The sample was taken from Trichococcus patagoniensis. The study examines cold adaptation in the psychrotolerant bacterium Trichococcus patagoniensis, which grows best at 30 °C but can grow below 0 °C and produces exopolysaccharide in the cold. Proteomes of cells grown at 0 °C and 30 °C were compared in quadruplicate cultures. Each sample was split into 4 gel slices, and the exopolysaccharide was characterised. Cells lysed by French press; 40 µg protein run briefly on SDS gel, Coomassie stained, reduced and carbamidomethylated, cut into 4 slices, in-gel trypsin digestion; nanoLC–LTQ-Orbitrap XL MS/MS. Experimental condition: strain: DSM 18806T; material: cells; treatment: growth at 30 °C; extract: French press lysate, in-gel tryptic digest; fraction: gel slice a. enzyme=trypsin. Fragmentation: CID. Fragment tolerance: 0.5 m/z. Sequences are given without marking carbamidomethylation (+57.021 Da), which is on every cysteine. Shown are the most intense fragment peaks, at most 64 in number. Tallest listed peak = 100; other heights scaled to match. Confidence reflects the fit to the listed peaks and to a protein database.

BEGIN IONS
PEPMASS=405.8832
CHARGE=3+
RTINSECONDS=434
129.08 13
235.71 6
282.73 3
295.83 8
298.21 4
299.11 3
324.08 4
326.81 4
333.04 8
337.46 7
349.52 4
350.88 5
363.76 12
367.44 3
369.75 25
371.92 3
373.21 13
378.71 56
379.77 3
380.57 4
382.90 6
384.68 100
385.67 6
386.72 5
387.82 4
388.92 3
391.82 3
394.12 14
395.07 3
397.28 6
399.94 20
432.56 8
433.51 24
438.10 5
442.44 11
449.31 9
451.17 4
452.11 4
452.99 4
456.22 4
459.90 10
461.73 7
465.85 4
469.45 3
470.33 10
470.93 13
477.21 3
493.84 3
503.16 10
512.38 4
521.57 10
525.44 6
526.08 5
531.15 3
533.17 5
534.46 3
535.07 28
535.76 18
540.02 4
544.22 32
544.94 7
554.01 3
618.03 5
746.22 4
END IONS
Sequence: M(ox)KENVKHWK
Est. probability: 95%
Other candidates: -
Modified residues: oxidation on M1; Mass error: +3.9 ppm; Share of listed intensity explained: 17%; Taxon: Trichococcus patagoniensis; Observed mass: 1214.628 Da; Order taken from the database: M1-K2, E3-K6
Matched peaks: 129.08 = y1-18; 399.94 = p-18^3; 433.51 = b7-18^2; 442.44 = b7^2; 470.33 = y3; 470.93 = y7^2; 535.76 = b8^2